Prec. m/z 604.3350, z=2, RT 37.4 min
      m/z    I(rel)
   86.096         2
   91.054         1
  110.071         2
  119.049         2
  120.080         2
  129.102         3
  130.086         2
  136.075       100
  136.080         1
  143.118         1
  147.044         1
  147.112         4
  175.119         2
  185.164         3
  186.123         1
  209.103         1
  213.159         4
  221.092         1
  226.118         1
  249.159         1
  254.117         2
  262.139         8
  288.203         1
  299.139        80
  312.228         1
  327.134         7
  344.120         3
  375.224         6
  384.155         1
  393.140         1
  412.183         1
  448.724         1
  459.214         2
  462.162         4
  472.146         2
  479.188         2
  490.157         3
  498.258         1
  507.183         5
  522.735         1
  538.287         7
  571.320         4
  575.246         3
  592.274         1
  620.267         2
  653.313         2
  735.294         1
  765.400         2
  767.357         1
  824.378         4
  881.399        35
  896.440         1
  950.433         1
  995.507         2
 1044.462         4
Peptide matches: {"VIVMGHPGEIR": "more likely than not, 80%"}
Peak identities: y1 175.119; y2 288.203; y5 571.320; y7 765.400; y8 896.440; y8^2+ 448.724; y9 995.507; y9^2+ 498.258; b2 213.159; b3 312.228; a2 185.164; immonium L/I 86.096; immonium H 110.071

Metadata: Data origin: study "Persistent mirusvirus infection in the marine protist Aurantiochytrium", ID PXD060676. Sample conditions: organism: Aurantiochytrium limacinum; strain: ATCC MYA-1381. Cleavage enzyme: trypsin. The instrument was Orbitrap Fusion Lumos, and the fragmentation method was HCD.